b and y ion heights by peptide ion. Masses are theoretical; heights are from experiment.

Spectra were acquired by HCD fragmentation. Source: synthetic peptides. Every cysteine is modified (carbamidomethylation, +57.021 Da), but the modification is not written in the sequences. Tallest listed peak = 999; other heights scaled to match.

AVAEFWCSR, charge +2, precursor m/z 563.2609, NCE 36
171.113 ... 644 <b2+>
175.119 ... 119 <y1+>
242.150 ... 190 <b3+>
262.151 ... 112 <y2+>
304.634 ... 19 <y4++>
371.193 ... 38 <b4+>
378.168 ... 38 <y5++>
422.182 ... 343 <y3+>
478.208 ... 2 <y7++>
518.261 ... 6 <b5+>
608.261 ... 573 <y4+>
704.340 ... 2 <b6+>
755.329 ... 809 <y5+>
884.372 ... 384 <y6+>
955.409 ... 999 <y7+>
1054.477 ... 14 <y8+>

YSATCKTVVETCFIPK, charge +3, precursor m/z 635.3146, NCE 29
147.113 ... 225 <y1+>
244.166 ... 999 <y2+>
251.103 ... 277 <b2+>
357.250 ... 96 <y3+>
406.684 ... 52 <b7++>
504.318 ... 57 <y4+>
664.349 ... 109 <y5+>
700.813 ... 28 <b12++>
711.313 ... 63 <b6+>
741.378 ... 114 <y12++>
765.396 ... 299 <y6+>
791.902 ... 126 <y13++>
812.361 ... 133 <b7+>
827.421 ... 331 <y14++>
870.937 ... 426 <y15++>
894.439 ... 409 <y7+>
911.429 ... 193 <b8+>
993.507 ... 345 <y8+>
1010.498 ... 81 <b9+>
1092.576 ... 95 <y9+>
1139.540 ... 28 <b10+>
1193.623 ... 121 <y10+>
1321.718 ... 47 <y11+>

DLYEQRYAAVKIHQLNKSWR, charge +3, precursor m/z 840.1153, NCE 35
175.119 ... 427 <y1+>
229.118 ... 207 <b2+>
361.198 ... 159 <y2+>
392.182 ... 75 <b3+>
403.196 ... 31 <b6++>
448.230 ... 213 <y3+>
466.259 ... 82 <y7++>
484.727 ... 34 <b7++>
520.246 ... 36 <b8++>
521.224 ... 32 <b4+>
534.789 ... 999 <y8++>
555.764 ... 46 <b9++>
576.325 ... 160 <y4+>
591.331 ... 232 <y9++>
655.378 ... 170 <y10++>
690.368 ... 471 <y5+>
704.912 ... 59 <y11++>
725.888 ... 217 <b12++>
740.431 ... 32 <y12++>
775.949 ... 31 <y13++>
794.418 ... 225 <b13++>
803.452 ... 915 <y6+>
857.481 ... 61 <y14++>
858.447 ... 94 <b14++>
914.989 ... 38 <b15++>
931.511 ... 874 <y7+>
968.447 ... 35 <b7+>
972.010 ... 26 <b16++>
999.561 ... 27 <y16++>
1036.058 ... 28 <b17++>
1039.484 ... 86 <b8+>
1064.082 ... 21 <y17++>
1068.570 ... 699 <y8+>
1079.574 ... 27 <b18++>
1110.521 ... 287 <b9+>
1145.614 ... 45 <y18++>
1181.654 ... 327 <y9+>
1209.590 ... 331 <b10+>
1309.749 ... 49 <y10+>
1337.685 ... 189 <b11+>
1450.769 ... 35 <b12+>

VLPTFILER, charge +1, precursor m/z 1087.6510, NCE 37
175.119 ... 999 <y1+>
213.160 ... 200 <b2+>
304.162 ... 143 <y2+>
310.213 ... 54 <b3+>
411.260 ... 74 <b4+>
417.246 ... 209 <y3+>
530.330 ... 229 <y4+>
558.329 ... 244 <b5+>
671.413 ... 159 <b6+>
677.398 ... 142 <y5+>
778.446 ... 36 <y6+>
875.499 ... 229 <y7+>
988.583 ... 51 <y8+>

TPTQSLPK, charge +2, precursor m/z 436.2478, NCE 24
147.113 ... 33 <y1+>
199.108 ... 148 <b2+>
244.166 ... 224 <y2+>
300.155 ... 12 <b3+>
337.198 ... 63 <y6++>
357.250 ... 19 <y3+>
385.724 ... 999 <y7++>
428.214 ... 19 <b4+>
444.282 ... 82 <y4+>
515.246 ... 21 <b5+>
572.340 ... 90 <y5+>
628.330 ... 62 <b6+>
673.388 ... 355 <y6+>
725.383 ... 8 <b7+>
770.441 ... 110 <y7+>